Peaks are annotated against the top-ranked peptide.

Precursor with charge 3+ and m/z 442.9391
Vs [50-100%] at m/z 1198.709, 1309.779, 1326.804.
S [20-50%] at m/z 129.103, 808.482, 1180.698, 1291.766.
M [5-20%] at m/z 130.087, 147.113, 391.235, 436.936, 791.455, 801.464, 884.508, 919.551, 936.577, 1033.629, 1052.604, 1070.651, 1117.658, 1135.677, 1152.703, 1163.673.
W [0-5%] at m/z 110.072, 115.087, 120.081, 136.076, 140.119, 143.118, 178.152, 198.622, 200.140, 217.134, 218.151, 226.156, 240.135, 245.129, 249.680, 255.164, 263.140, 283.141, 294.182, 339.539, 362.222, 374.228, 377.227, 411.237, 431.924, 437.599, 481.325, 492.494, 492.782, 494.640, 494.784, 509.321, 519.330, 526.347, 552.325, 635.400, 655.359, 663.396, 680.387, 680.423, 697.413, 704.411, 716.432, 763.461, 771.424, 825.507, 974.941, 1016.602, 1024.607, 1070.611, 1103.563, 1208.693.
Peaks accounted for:
120.081,b2-H2O²⁺
129.103,y1-H2O
130.087,y1-NH3
147.113,y1
198.622,b3-NH3²⁺
217.134,int PF-CO
226.156,int KP
240.135,b2-NH3
245.129,int PF
255.164,b4-NH3²⁺
283.141,int PGQ
294.182,y2
391.235,y3
411.237,int PGQK
436.936,precursor-H2O³⁺
509.321,b4-NH3
519.330,y4
526.347,b4
655.359,int PGQKPF
663.396,b6-NH3
680.423,b6
704.411,y6
791.455,b7-NH3
801.464,y7
808.482,b7
919.551,b8-NH3
936.577,b8
1016.602,b9-NH3
1033.629,b9
1070.651,y9
1152.703,a10
1163.673,b10-NH3
1180.698,b10
1198.709,y10
1326.804,precursor
ID: KQRLPGQKPFK - very strong, 99%
Precursor error: +1.7 ppm | Matched intensity: 65% | Cleavages seen: 9 of 10 | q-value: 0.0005 | Protein: Pyridoxal-dependent decarboxylase domain-containing protein 1 (PDXDC1, Q6P996) | Order not shown by the fragments: R3-L4

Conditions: Sample species: Homo sapiens. Immunopeptidomics of the human ECN90 beta-cell line, resting or exposed to interferon-alpha, to see how the cytokine changes the HLA class I peptide repertoire. Only interferon-alpha-treated runs are present in this subset, with biological replicates split into odd and even HPLC fractions. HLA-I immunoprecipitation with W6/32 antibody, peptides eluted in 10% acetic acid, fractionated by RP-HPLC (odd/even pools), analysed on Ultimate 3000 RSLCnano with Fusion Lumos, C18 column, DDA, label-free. Sample details: strain: ECN90 beta-cell line; material: pancreatic beta cells; treatment: interferon-alpha; fraction: even HPLC fractions pool. The samples were not digested with a protease.